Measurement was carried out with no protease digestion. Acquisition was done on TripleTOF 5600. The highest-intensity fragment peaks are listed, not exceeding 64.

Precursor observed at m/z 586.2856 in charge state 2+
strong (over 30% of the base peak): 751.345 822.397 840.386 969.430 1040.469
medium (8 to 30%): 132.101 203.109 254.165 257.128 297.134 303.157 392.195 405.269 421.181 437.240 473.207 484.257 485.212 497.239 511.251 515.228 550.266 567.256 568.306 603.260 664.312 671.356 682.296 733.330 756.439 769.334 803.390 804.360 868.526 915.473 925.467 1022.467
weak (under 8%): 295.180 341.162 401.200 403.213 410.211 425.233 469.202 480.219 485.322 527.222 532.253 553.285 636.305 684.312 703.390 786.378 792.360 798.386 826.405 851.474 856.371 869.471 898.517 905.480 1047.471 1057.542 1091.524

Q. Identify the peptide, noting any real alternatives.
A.
1) SPGPASAGGSAEAL: 99%

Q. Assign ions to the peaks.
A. {"y1": 132.10, "b5-H2O": 392.20, "y4": 403.21, "b5": 410.21, "b6": 497.24, "b7-H2O": 550.27, "b9-H2O": 664.31, "b9": 682.30, "b10-H2O": 751.35, "b10": 769.33, "b11-H2O": 822.40, "b11": 840.39, "b12": 969.43, "b13-H2O": 1022.47, "b13": 1040.47}